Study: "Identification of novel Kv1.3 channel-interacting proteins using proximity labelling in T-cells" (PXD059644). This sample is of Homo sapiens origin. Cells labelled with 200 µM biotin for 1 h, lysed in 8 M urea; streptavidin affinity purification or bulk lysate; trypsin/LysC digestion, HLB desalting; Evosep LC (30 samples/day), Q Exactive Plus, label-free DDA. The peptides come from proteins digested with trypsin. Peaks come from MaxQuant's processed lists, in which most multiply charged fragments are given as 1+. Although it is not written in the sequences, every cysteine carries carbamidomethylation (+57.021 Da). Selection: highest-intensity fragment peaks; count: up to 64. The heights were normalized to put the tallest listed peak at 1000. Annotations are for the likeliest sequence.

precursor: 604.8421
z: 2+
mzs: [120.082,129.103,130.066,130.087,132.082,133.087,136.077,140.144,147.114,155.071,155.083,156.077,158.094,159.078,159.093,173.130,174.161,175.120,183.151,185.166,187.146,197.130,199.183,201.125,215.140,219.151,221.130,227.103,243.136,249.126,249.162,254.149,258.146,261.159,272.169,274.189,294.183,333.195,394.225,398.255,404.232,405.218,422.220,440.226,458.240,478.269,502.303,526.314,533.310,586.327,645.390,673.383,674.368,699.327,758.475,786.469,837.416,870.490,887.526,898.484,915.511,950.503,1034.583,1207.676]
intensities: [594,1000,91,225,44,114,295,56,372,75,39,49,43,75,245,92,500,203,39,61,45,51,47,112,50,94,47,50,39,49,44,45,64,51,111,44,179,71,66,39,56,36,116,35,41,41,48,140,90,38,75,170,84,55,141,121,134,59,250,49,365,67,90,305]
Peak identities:
m/z 120.082: Imm-F
m/z 129.103: y1-H2O+
m/z 130.087: y1-NH3+
m/z 147.114: y1+
m/z 294.183: y2+
m/z 398.255: b3+
m/z 405.218: y3-H2O+
m/z 526.314: b4+
m/z 645.390: a5+
m/z 673.383: b5+
m/z 758.475: a6+
m/z 786.469: b6+
m/z 898.484: b7-NH3+
m/z 915.511: b7+
m/z 1034.583: y8-H2O+
ID: RLQQFLEFK (0.99)
Modifications: none
Chemical formula: C57H89N15O14
Share of listed intensity explained: 44%
Backbone bonds with an ion: 6 of 8
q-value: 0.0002
From protein: Nucleoporin NDC1 (NDC1, Q9BTX1)
Protein positions: 665-673
Protein's organism: Homo sapiens
Neutral mass: 1207.670 Da
Residues the ladder does not order: R1-Q3